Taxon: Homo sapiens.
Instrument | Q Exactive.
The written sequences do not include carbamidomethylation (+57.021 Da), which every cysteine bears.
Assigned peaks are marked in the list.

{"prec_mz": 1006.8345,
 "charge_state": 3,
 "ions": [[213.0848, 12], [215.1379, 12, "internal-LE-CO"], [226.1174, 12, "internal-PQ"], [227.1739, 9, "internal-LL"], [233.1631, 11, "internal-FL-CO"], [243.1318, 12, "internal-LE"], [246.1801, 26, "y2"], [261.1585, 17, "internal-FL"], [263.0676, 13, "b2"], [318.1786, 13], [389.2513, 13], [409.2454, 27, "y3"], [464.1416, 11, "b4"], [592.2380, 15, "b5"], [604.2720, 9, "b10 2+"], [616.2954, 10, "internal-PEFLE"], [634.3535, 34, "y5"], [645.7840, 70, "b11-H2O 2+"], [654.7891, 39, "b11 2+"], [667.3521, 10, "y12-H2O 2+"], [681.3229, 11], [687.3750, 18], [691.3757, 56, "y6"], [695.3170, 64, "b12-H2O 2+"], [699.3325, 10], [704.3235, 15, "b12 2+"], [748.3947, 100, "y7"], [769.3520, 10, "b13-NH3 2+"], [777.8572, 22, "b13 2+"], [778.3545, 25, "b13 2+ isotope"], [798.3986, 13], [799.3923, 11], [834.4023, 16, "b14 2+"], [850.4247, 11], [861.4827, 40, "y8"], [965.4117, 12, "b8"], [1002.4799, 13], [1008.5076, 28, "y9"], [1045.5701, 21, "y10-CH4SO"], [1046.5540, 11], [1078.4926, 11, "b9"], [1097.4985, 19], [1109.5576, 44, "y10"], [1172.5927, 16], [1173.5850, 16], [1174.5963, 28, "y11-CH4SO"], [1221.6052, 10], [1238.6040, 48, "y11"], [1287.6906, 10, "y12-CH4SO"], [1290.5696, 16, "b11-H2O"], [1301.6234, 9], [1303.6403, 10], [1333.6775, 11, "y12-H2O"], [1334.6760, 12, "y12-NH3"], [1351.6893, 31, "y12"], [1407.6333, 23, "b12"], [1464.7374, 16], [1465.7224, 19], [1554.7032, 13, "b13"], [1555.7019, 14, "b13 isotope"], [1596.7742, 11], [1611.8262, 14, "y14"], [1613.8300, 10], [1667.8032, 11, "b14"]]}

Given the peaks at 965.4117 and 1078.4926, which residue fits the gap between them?
The gap equals 113.0809 and corresponds to leucine or isoleucine (L/I), which has a residue mass of 113.0841.

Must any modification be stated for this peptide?
Yes, report oxidation on M2 and oxidation on M18.

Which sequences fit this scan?
DM[+15.9949]NSKPEFLETVFLLETM[+15.9949]LGGPQYVK (very strong, 99%)

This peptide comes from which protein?
FAST kinase domain-containing protein 5, mitochondrial (FASTKD5, Q7L8L6), residues 552 to 577.

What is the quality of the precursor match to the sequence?
theoretical_mz=1006.8328; error=+1.7 ppm.

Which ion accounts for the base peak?
What appears at m/z 748.3947 is y7, namely the last 7 residues (GGPQYVK), charge 1+.

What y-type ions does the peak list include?
y2, y3, y5, y6, y7, y8, y9, y10, y11, y12 and y14.